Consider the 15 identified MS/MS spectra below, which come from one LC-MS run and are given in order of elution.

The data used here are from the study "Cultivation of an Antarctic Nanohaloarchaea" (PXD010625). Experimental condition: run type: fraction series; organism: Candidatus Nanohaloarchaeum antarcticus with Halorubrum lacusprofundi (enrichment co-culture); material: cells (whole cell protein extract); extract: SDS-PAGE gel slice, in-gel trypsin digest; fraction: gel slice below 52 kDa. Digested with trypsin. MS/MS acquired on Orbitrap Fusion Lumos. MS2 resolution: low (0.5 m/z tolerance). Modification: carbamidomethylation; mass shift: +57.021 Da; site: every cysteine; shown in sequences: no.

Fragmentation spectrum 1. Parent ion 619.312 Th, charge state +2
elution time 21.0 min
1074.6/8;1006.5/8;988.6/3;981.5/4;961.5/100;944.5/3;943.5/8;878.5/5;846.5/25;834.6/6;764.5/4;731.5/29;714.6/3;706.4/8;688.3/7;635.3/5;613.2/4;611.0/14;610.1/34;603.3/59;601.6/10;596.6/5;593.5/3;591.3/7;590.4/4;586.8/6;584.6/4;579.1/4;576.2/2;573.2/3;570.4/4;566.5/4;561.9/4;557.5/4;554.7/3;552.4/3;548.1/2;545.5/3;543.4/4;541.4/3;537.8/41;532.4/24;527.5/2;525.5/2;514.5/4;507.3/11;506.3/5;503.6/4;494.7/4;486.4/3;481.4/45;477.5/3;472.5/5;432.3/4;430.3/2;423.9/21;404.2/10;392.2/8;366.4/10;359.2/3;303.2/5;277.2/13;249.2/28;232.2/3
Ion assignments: y2 (232.2) | a2 (249.2) | b2 (277.2) | y3 (303.2) | y7++ (366.4) | b3 (392.2) | y4 (404.2) | y8++ (423.9) | y9++ (481.4) | b4 (507.3) | y5 (532.4) | y10++ (537.8) | y6 (603.3) | precursor-H2O++ (610.1) | b5 (635.3) | b6-H2O (688.3) | b6 (706.4) | y7 (731.5) | b7 (834.6) | y8 (846.5) | y9-H2O (943.5) | y9 (961.5) | b9 (1006.5) | y10 (1074.6)
Peptide: YLDDKAQTAGR
Conf.: 0.99

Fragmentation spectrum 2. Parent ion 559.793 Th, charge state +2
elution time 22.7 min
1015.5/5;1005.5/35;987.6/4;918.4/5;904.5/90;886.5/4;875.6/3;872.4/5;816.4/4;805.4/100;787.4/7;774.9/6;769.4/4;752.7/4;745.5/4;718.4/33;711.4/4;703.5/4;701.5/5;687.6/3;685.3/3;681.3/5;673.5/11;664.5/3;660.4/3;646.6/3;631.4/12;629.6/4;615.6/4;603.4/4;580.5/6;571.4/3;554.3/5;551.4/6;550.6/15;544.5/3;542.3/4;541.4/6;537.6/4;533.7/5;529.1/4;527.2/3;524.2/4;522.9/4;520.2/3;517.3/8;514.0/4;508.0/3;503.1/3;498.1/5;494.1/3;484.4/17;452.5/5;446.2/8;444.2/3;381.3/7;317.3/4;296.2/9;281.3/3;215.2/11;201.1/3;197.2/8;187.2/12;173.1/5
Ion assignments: a2 (187.2) | b2-H2O (197.2) | b2 (215.2) | b3-H2O (296.2) | y3 (317.3) | y4 (446.2) | y5 (517.3) | precursor-H2O++ (550.6) | y6 (631.4) | b7 (673.5) | y7 (718.4) | y8-H2O (787.4) | y8 (805.4) | y9-H2O (886.5) | y9 (904.5) | y10-H2O (987.6) | y10 (1005.5)
Peptide: ITVSSNAEAAR
Conf.: 0.99

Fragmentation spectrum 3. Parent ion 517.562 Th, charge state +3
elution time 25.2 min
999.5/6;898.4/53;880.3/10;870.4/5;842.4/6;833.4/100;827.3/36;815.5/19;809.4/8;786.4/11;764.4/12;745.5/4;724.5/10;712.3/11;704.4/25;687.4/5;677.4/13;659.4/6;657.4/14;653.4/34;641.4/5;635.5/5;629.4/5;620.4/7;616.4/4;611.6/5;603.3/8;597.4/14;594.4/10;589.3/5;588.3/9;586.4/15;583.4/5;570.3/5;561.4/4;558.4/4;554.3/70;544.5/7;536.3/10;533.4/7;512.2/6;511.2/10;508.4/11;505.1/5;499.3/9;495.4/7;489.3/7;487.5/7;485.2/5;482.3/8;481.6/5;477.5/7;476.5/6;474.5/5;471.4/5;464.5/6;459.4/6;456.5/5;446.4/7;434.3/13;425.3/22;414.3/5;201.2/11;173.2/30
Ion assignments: b8++ (414.3) | y3 (425.3) | b5 (482.3) | b10++ (499.3) | y4-H2O (536.3) | y4 (554.3) | b6 (597.4) | y5 (653.4) | b7 (712.3) | y6 (724.5) | b8-H2O (809.4) | b8 (827.3) | b9 (898.4)
Peptide: SHGSLDDDAVESYR
Conf.: 0.99

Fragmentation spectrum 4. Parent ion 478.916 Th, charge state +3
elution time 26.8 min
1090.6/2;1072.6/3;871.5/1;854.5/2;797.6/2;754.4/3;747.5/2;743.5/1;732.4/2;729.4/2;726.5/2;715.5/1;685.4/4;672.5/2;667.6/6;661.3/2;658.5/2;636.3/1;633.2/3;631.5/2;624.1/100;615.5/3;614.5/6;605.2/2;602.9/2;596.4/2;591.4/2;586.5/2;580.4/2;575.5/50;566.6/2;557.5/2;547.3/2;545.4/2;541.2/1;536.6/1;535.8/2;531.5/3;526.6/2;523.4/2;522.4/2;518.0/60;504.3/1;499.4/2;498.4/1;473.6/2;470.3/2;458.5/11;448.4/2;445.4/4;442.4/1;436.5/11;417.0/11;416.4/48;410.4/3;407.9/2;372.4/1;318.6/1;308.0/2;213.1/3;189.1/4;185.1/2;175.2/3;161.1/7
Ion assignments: a2 (161.1) | y1 (175.2) | b2 (189.1) | y5++ (308.0) | y7++ (407.9) | y11+++ (416.4) | y8++ (436.5) | y12+++ (445.4) | y9++ (518.0) | y10++ (575.5) | y5 (614.5) | y11++ (624.1) | y12++ (667.6) | y8-NH3 (854.5)
Peptide: TSPDYGAEVALRR
Conf.: 0.99

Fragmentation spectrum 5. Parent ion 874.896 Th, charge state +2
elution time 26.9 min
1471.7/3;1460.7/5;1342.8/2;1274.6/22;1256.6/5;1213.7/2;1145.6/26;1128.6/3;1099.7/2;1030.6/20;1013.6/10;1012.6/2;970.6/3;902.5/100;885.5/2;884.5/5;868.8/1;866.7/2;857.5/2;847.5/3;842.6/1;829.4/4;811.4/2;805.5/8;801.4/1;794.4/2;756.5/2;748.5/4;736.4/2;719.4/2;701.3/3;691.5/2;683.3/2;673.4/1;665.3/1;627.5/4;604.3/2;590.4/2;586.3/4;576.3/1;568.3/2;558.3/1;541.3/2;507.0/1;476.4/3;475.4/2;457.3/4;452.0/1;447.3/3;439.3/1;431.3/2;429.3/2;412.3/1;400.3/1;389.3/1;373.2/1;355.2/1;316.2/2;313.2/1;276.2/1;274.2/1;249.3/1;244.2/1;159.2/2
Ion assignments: imm. W (159.2) | y2 (276.2) | y3 (389.3) | a5 (447.3) | b5-H2O (457.3) | y4 (476.4) | b6-H2O (586.3) | y5 (590.4) | y6 (691.5) | b7-H2O (701.3) | b7 (719.4) | y7 (748.5) | y8 (805.5) | b8-H2O (829.4) | b8 (847.5) | y9-H2O (884.5) | y9 (902.5) | y10-H2O (1012.6) | y10-NH3 (1013.6) | y10 (1030.6) | y11-NH3 (1128.6) | y11 (1145.6) | y12 (1274.6) | y13 (1460.7)
Peptide: GSGSWEDQPGGTNSLTR
Conf.: 0.99

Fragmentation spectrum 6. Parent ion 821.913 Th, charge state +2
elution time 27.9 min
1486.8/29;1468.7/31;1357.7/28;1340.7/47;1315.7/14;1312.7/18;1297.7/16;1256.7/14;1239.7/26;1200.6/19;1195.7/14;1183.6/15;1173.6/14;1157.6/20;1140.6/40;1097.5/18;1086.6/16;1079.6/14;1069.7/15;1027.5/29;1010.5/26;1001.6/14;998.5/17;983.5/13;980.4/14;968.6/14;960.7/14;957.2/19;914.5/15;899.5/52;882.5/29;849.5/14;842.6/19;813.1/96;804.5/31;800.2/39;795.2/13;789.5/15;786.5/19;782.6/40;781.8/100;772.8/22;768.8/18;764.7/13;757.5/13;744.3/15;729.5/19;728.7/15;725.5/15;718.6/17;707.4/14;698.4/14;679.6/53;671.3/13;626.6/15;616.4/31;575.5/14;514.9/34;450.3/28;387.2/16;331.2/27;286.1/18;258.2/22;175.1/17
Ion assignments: y1 (175.1) | a2 (258.2) | b2 (286.1) | y2 (331.2) | b3 (387.2) | y8++ (450.3) | y9++ (514.9) | y5 (616.4) | y12++ (679.6) | b6 (744.3) | precursor-H2O++ (813.1) | y7 (842.6) | y8-NH3 (882.5) | y8 (899.5) | y9-H2O (1010.5) | b9 (1027.5) | y10 (1157.6) | b11 (1183.6) | y11-NH3 (1239.7) | y11 (1256.7) | b12 (1312.7) | y12-NH3 (1340.7) | y12 (1357.7) | b13 (1468.7)
Peptide: WVTVEEGPEGVERR
Conf.: 0.99

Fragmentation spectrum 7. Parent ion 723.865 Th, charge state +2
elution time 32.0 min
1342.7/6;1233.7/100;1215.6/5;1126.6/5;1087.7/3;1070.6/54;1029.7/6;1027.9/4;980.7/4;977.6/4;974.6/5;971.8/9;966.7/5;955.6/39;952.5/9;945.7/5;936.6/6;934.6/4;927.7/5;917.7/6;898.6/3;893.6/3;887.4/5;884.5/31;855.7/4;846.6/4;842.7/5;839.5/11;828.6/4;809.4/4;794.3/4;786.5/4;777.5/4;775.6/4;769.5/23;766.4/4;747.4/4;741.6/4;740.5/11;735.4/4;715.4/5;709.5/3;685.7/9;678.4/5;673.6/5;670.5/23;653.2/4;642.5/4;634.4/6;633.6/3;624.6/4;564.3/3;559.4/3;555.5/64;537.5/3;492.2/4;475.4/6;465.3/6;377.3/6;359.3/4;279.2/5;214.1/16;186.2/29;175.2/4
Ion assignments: y1 (175.2) | a2 (186.2) | b2 (214.1) | b3 (377.3) | b4 (492.2) | y5-H2O (537.5) | y5 (555.5) | y6 (670.5) | b6 (678.4) | y7 (769.5) | b7 (777.5) | y8 (884.5) | y9 (955.6) | y10 (1070.6) | y11-H2O (1215.6) | y11 (1233.7)
Peptide: NVYDADVDPVALR
Conf.: 0.99

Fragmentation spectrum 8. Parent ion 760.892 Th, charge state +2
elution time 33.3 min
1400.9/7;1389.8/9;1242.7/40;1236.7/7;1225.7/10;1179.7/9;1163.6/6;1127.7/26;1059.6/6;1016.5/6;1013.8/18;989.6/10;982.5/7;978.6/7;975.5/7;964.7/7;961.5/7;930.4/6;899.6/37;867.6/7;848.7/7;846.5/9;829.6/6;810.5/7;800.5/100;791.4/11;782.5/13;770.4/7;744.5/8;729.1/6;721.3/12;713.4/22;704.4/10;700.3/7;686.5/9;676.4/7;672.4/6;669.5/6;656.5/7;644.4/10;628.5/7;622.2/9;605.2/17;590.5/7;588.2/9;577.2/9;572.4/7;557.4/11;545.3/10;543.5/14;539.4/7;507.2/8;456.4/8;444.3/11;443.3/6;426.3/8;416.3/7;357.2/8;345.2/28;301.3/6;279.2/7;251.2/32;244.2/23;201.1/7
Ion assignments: y2 (244.2) | a2 (251.2) | b2 (279.2) | y3 (345.2) | y7++ (357.2) | y4-H2O (426.3) | y4 (444.3) | y5 (543.5) | b5-NH3 (605.2) | b5 (622.2) | y6 (656.5) | y13-H2O++ (686.5) | b6-NH3 (704.4) | y7 (713.4) | b6 (721.3) | y8-H2O (782.5) | b7-NH3 (791.4) | y8 (800.5) | y9 (899.6) | b9-NH3 (961.5) | b9 (978.6) | y10 (1013.8) | b10-H2O (1059.6) | y11 (1127.7) | y12-NH3 (1225.7) | y12 (1242.7) | y13 (1389.8)
Peptide: MFDNNVSGLVVTPK
Conf.: 0.99

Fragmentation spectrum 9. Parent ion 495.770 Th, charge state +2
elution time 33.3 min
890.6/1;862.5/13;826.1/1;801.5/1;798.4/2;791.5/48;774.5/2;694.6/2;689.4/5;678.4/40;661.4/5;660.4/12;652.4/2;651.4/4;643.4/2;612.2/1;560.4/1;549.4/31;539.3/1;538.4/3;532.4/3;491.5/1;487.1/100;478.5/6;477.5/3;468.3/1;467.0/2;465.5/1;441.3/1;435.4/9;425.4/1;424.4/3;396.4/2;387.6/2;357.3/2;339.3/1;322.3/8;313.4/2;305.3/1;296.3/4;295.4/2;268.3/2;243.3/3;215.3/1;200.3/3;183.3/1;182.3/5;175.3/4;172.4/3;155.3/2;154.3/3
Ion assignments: a2 (172.4) | y1 (175.3) | b2-H2O (182.3) | b2 (200.3) | b3-NH3 (296.3) | b3 (313.4) | y2 (322.3) | y6++ (396.4) | b4-H2O (424.4) | y3 (435.4) | precursor-H2O++ (487.1) | y4-NH3 (532.4) | b5-H2O (538.4) | y4 (549.4) | b6-H2O (651.4) | y5-H2O (660.4) | y5 (678.4) | y6 (791.5) | y7 (862.5)
Peptide: QALENLFR
Conf.: 0.99

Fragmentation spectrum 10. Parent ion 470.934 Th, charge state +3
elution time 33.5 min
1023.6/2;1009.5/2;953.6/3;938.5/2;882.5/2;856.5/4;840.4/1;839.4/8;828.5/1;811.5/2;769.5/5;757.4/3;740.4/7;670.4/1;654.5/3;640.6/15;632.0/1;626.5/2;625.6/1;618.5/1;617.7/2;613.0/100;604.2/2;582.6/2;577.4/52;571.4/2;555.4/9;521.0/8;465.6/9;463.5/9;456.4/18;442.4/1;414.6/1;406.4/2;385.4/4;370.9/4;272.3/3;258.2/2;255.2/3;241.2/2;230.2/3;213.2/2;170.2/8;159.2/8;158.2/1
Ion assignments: a2 (230.2) | y2-NH3 (255.2) | b2 (258.2) | y2 (272.3) | y4 (456.4) | y8++ (463.5) | y9++ (521.0) | y5 (555.4) | y10++ (577.4) | y11++ (613.0) | y6 (654.5) | b6-NH3 (740.4) | b6 (757.4) | y7 (769.5) | b7-NH3 (839.4) | b7-NH3 iso1 (840.4) | b7 (856.5)
Peptide: WALDRDVVALPR
Conf.: 0.99

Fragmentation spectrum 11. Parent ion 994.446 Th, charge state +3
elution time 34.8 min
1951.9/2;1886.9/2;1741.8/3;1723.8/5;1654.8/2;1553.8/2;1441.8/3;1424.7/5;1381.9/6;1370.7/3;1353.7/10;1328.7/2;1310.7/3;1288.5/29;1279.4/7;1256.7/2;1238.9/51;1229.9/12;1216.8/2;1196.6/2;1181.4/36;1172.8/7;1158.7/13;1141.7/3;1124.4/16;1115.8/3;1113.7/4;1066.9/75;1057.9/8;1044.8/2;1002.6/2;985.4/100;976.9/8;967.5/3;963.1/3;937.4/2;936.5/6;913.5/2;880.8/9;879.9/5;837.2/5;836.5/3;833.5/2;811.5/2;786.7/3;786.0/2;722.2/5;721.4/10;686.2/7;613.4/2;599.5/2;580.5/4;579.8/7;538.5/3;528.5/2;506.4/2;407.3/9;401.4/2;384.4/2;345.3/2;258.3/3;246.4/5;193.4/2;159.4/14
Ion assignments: imm. W (159.4) | a2 (193.4) | y2 (246.4) | b3 (407.3) | b4 (506.4) | y4 (538.5) | y11++ (686.2) | y12++ (721.4) | b7-NH3 (833.5) | y14++ (836.5) | y15++ (879.9) | y16++ (936.5) | y17-NH3++ or b17-H2O++ (976.9) | y17++ (985.4) | y18++ (1066.9) | y19++ (1124.4) | y9-NH3 (1141.7) | y9 (1158.7) | y20++ (1181.4) | y21-H2O++ (1229.9) | y21++ (1238.9) | y10-NH3 (1256.7) | y22-H2O++ (1279.4) | y22++ (1288.5) | b11 (1310.7) | y11-NH3 (1353.7) | y11 (1370.7) | y12-NH3 (1424.7) | y12 (1441.8) | y13-NH3 (1553.8) | y14-NH3 (1654.8) | y15-NH3 (1741.8)
Peptide: GYWVDNDYPLSTEAPDFTSREYEAR
Conf.: 0.99

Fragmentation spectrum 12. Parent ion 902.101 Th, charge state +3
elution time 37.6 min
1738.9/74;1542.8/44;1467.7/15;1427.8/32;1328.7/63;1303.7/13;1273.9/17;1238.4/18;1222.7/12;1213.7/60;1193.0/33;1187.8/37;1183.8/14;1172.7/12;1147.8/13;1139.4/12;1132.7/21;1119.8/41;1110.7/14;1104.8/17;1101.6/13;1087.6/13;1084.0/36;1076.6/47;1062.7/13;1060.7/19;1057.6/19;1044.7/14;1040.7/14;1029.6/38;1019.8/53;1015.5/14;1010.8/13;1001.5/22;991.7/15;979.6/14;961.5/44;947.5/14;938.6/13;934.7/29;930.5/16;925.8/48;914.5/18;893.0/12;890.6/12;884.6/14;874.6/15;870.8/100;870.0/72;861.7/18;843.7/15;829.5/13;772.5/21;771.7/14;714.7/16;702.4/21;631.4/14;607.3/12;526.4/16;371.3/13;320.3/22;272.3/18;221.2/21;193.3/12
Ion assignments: b2 (221.2) | y2 (272.3) | b3 (320.3) | y3 (371.3) | y10++ (607.3) | y5 (631.4) | y12++ (714.7) | y13++ (771.7) | y15++ (870.0) | y7 (874.6) | y16++ (934.7) | y8 (961.5) | y18-H2O++ (1010.8) | y18++ (1019.8) | y9 (1076.6) | y19++ (1084.0) | y20++ (1119.8) | y21++ (1193.0) | y10 (1213.7) | y11 (1328.7) | y12 (1427.8) | y13 (1542.8) | y15 (1738.9)
Peptide: GYVFAEGLEPVDVDHDSNEFLVPR
Conf.: 0.99

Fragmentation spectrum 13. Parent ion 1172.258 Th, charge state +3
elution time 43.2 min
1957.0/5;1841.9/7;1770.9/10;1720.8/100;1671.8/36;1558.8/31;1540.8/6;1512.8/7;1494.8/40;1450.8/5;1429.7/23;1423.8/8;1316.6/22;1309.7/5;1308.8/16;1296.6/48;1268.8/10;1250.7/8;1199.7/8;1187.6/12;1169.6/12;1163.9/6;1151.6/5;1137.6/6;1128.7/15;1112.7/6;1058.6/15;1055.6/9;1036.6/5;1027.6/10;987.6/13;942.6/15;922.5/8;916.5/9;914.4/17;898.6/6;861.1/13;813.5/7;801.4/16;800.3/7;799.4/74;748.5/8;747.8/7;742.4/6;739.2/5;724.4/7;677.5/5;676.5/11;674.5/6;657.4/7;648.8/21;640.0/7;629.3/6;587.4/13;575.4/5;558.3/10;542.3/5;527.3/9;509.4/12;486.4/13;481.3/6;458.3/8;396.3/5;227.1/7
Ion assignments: b5-H2O (396.3) | y3 (458.3) | b6-H2O (509.4) | b6 (527.3) | y4 (587.4) | y11++ (648.8) | y6 (799.4) | y6 iso1 (800.3) | y15++ (861.1) | y7 (914.4) | b10-NH3 (922.5) | y8 (1027.6) | y9 (1128.7) | b12-H2O (1137.6) | y10 (1199.7) | b13-H2O (1250.7) | b13 (1268.8) | y11 (1296.6) | b15-H2O (1450.8) | y13 (1494.8) | y15 (1720.8)
Peptide: GVVGTIPSVEESIAELGGVPEPTPATLDPDEWPR
Conf.: 0.90

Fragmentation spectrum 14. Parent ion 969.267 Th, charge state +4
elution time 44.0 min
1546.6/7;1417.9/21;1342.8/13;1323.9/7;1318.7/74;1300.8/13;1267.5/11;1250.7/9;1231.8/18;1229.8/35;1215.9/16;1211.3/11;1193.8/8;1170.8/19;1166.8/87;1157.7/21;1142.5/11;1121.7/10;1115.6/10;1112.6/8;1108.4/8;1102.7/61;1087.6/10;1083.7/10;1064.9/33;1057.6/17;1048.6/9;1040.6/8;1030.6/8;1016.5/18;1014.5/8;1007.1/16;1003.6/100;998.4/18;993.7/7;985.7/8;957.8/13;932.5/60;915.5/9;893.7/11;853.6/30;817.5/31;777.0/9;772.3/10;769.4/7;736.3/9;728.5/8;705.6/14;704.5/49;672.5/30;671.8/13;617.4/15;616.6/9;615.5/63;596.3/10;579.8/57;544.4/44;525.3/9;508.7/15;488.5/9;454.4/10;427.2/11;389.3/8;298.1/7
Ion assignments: y3 (389.3) | b5 (454.4) | y4 (488.5) | b6 (525.3) | b12++ (544.4) | b7 (596.3) | b14++ (615.5) | y5 (617.4) | y6 (704.5) | y6 iso1 (705.6) | b16++ (728.5) | y7 (817.5) | b10 (853.6) | b19++ (893.7) | y8-NH3 (915.5) | y8 (932.5) | b20++ (957.8) | y9-H2O (985.7) | y9 (1003.6) | b21++ (1007.1) | b11 (1016.5) | b22-H2O++ (1048.6) | b22++ (1057.6) | y30+++ (1064.9) | b12 (1087.6) | y10 (1102.7) | b23-H2O++ (1112.6) | b23++ (1121.7) | y21-H2O++ (1157.7) | y21++ (1166.8) | y11 (1231.8) | y12-H2O (1300.8) | y12 (1318.7) | b15 (1342.8) | y13 (1417.9)
Peptide: SPVGLAASAVYAAALLSNEKVTQSQVSEVADISEVTIR
Conf.: 0.99

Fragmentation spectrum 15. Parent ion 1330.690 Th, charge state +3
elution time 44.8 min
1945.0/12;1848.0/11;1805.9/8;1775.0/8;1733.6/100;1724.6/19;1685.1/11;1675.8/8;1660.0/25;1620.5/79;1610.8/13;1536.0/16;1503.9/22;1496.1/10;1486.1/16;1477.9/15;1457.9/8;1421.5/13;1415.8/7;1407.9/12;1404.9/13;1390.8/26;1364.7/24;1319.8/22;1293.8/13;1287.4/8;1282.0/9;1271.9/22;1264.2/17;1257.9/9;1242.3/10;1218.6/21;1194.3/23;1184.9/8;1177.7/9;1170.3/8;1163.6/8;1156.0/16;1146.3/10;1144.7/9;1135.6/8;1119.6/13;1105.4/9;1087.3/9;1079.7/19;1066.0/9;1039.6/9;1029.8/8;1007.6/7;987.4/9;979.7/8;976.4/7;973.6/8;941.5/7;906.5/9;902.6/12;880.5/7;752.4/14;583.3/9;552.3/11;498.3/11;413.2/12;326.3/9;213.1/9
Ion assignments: b4 (413.2) | b7 (752.4) | y8 (902.6) | y20++ (1029.8) | y21++ (1087.3) | y22-H2O++ (1135.6) | y22++ (1144.7) | y34+++ (1156.0) | y23++ (1194.3) | y11 (1218.6) | y12 (1319.8) | y13 (1390.8) | y14 (1503.9) | y30++ or b31-H2O++ (1536.0) | y16 (1660.0) | y17 (1775.0) | y19 (1945.0)
Peptide: LSPDLPEPAVEDALGVVDDLGLDGVIATNTTTSRPNSLK
Conf.: 0.99